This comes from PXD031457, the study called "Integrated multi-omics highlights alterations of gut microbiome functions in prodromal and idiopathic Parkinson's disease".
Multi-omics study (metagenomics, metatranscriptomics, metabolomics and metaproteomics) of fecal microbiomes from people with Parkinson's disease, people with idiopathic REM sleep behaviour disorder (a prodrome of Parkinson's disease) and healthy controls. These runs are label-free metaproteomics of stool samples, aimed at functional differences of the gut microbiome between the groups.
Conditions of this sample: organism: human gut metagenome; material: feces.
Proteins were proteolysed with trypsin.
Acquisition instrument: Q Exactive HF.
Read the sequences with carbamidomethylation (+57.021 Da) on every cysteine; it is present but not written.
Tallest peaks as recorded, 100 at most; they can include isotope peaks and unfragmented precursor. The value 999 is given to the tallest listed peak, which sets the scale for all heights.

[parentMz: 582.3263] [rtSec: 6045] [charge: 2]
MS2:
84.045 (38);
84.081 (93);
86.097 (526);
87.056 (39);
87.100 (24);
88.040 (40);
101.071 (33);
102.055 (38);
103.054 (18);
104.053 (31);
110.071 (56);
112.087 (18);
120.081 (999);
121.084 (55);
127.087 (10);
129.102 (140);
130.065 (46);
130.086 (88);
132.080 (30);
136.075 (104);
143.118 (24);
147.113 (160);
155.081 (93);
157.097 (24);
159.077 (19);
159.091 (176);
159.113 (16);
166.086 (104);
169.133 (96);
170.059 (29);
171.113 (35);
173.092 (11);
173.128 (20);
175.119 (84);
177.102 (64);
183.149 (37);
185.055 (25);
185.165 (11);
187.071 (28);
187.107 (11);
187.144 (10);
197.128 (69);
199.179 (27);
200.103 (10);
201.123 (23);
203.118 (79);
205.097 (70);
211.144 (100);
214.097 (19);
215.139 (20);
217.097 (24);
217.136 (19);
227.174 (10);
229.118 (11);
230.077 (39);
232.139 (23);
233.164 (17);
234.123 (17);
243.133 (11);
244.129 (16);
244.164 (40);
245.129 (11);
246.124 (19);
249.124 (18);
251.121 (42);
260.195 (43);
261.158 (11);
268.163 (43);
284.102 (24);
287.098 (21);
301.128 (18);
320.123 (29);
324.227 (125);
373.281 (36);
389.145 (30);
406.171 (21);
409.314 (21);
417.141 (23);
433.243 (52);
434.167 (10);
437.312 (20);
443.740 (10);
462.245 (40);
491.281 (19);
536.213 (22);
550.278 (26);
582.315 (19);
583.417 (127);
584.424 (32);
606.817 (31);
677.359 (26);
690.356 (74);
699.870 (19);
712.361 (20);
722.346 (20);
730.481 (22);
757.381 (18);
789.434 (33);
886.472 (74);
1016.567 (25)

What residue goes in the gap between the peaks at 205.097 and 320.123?
A residue mass of 115.027, that of aspartate (D), matches the observed gap of 115.026.

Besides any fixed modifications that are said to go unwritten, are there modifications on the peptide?
None to report.

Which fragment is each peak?
* 147.11 = y1 +K
* 260.20 = y2 +I
* 373.28 = y3 +L
* 730.48 = y6 +FPL
* 1016.57 = y9 +GDN
* 205.10 = b2 +FG
* 320.12 = b3 +D
* 434.17 = b4 +N
* 129.10 = y1-H2O
* 130.09 = y1-NH3
* 417.14 = b4-NH3
* 177.10 = a2
* 406.17 = a4
* 183.15 = int. PL-CO
* 199.18 = int. LL-CO
* 211.14 = int. PL
* 227.17 = int. LL
* 230.08 = int. DN
* 245.13 = int. FP
* 287.10 = int. GDN
* 324.23 = int. PLL
* 437.31 = int. PLLI
* 84.08 = imm(K-NH3)
* 86.10 = imm(L/I)
* 87.06 = imm(N)
* 88.04 = imm(D)
* 120.08 = imm(F)
* 87.10 = imm(L/I) iso1
* 121.08 = imm(F) iso1

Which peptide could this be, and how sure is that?
FGDNFPLLIK (near certain)

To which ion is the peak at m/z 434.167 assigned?
The identity of the m/z 434.167 peak is b4: the first 4 residues (FGDN), charge 1+.

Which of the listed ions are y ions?
y1, y2, y3, y6 and y9.

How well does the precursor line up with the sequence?
The expected m/z is 582.3266, making the error -0.5 ppm.